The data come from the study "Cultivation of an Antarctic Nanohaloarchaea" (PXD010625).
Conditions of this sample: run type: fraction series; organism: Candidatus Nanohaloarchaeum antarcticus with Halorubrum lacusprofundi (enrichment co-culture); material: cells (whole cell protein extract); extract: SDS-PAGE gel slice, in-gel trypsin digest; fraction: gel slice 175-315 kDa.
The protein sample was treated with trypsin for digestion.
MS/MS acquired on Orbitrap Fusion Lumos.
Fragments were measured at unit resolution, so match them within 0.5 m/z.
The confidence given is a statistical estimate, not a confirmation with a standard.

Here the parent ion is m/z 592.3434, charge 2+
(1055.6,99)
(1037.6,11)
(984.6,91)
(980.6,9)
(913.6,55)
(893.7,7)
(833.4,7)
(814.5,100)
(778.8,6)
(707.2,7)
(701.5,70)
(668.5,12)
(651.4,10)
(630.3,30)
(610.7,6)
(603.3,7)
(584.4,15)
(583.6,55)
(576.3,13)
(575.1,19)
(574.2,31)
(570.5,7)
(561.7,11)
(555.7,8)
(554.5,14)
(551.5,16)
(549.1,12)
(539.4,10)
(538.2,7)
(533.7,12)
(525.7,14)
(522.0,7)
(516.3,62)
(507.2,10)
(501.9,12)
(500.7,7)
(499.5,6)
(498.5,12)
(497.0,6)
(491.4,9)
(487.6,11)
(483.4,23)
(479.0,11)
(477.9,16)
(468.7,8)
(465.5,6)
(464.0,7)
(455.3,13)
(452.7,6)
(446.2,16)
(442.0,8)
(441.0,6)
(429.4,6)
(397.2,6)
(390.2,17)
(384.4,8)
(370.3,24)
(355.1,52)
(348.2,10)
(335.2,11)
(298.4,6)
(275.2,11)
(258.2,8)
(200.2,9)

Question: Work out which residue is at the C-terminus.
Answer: Lysine (K)

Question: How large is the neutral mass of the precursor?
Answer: Subtract 1.00728 from the m/z and multiply the result by 2: 1182.672 Da.

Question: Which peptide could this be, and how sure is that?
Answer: KAAVLANPAGSGK [99%]

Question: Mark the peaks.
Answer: 348.2 y4, 516.3 y6 +PA, 630.3 y7 +N, 701.5 y8 +A, 814.5 y9 +L, 913.6 y10 +V, 984.6 y11 +A, 1055.6 y12 +A, 200.2 b2 +KA, 370.3 b4 +AV, 483.4 b5 +L, 554.5 b6 +A, 668.5 b7 +N, 893.7 b10 +PAG, 980.6 b11 +S, 1037.6 b12 +G, 465.5 b5-H2O, 651.4 b7-NH3, 455.3 a5, 583.6 precursor-H2O²⁺

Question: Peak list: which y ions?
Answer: y4, y6, y7, y8, y9, y10, y11 and y12.